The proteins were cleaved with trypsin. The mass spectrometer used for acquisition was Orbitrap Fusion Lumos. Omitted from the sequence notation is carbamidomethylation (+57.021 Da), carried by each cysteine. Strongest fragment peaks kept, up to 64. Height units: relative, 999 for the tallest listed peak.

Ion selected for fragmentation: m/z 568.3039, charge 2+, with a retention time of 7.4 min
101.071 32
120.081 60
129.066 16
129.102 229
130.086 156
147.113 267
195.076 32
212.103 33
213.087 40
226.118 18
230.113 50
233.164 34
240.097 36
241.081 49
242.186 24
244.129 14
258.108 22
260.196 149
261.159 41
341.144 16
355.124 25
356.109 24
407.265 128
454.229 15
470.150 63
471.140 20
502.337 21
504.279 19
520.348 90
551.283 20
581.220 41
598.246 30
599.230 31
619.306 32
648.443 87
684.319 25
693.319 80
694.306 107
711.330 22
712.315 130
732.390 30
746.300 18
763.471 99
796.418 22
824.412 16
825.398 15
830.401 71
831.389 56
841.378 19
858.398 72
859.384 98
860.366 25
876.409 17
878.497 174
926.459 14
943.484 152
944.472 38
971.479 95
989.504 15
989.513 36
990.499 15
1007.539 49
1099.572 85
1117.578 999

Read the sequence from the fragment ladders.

The precursor appears at m/z 568.3039 with charge 2+; its neutral mass is 1134.593 Da.

From a start of water plus a proton (19.018), the y ions read from the C-terminal end:
y1 147.113: +128.095 = K
y2 260.196: +113.083 = L/I
y3 407.265: +147.069 = F
y4 520.348: +113.083 = L/I
y5 648.443: +128.095 = K
y6 763.471: +115.028 = D
y7 878.497: +115.026 = D
y8 1007.539: +129.042 = E
Last y ion to whole peptide (MH+): 128.06 = Q

Take a proton (1.007) as the start and read the b series from the N-terminus:
b2 258.108: +257.101 = possibly A + W, or C(+57.02) + P, or E + Q (order not shown)
b(n) 876.409: +618.301 = residues left unassigned
Mass difference, last b ion to MH+ minus H2O: 241.18 = possibly K + L/I (order not shown)

The peptide QEDDKLFLK is the match, with a theoretical mass of 1134.592 Da. The mass differences alone cannot distinguish L from I.

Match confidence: confident, 99%
Ions assigned: y1 147.11, y2 260.20, y3 407.27, y4 520.35, y5 648.44, y6 763.47, y7 878.50, y8 1007.54, y8^2+ 504.28, b2 258.11, b7 876.41, y1-18 129.10, y1-17 130.09, y2-18 242.19, y4-18 502.34, b2-18 240.10, b2-17 241.08, b3-18 355.12, b3-17 356.11, b4-18 470.15, b4-17 471.14, b5-18 598.25, b5-17 599.23, b6-18 711.33, b6-17 712.32, b7-18 858.40, b7-17 859.38, b8-18 971.48, a1 101.07, a2 230.11, internal-LF-28 233.16, internal-DK 244.13, internal-LF 261.16, imm(F) 120.08